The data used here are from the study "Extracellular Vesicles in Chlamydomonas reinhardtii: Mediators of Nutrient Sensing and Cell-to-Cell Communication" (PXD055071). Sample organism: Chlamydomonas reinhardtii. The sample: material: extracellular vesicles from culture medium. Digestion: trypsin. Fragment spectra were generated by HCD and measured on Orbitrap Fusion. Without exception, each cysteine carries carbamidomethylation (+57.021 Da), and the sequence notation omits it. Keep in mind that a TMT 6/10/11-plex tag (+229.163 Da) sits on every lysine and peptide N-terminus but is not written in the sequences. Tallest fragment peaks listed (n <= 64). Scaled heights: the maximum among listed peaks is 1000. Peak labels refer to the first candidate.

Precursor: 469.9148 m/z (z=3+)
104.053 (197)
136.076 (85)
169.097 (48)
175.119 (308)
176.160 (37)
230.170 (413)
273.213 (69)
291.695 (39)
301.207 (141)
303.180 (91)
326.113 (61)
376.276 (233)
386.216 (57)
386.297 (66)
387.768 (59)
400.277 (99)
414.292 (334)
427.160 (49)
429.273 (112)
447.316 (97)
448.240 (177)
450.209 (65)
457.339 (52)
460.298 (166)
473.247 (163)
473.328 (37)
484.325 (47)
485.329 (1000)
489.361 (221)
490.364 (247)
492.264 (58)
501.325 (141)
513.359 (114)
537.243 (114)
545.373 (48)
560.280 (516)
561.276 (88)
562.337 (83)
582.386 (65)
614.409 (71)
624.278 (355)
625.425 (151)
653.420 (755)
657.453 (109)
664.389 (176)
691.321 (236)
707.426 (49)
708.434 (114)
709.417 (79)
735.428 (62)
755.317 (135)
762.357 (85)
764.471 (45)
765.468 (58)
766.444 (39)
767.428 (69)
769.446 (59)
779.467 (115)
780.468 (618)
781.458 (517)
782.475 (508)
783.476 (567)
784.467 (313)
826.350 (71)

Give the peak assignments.
| m/z | ion |
|---|---|
| 485.329 | b3 |
| 653.420 | b5 |
| 560.280 | y6-CH4SO |
| 230.170 | intact tag |
| 624.278 | y6 |
| 414.292 | b2 |
| 784.467 | b6 |
| 175.119 | y1 |
| 691.321 | y7-CH4SO |
| 104.053 | immonium M |
| 473.247 | y5-CH4SO |
| 625.425 | a5 |
| 301.207 | b1 |
| 755.317 | y7 |
| 537.243 | y5 |
| 303.180 | y3 |
| 762.357 | y8-CH4SO |
| 826.350 | y8 |
| 273.213 | a1 |
| 386.297 | a2 |
| 450.209 | y4 |
| 582.386 | b4 |
| 386.216 | y4-CH4SO |
| 457.339 | a3 |
| 766.444 | b6-H2O |

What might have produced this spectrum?
#1 AIAPAMSSM(+15.99)AGR (99%)

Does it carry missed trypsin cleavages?
No site was missed.